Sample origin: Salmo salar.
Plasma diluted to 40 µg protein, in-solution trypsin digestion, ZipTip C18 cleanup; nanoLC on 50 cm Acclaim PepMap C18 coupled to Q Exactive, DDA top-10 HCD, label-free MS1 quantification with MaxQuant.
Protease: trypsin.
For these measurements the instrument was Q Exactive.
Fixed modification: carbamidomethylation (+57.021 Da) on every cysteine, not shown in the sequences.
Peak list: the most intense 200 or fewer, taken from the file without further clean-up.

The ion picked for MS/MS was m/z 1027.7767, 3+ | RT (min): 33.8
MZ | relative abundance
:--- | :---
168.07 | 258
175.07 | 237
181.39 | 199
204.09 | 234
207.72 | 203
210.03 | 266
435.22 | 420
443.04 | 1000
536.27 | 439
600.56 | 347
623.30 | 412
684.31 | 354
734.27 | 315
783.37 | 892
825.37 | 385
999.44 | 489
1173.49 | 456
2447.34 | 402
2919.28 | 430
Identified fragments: 435.22 = y5, 536.27 = y6 +T, 623.30 = y7 +S, 825.37 = y8 +W(+15.99), 999.44 = y10 +SS, 1173.49 = y12 +SS, 783.37 = b7, 175.07 = internal SS, 684.31 = internal PGTHYQ
Top candidate: VPGTHYQPSTSGSSSSSSSSSSSSW(+15.99)STGSGSK - tentative
Measured neutral mass: 3080.308 Da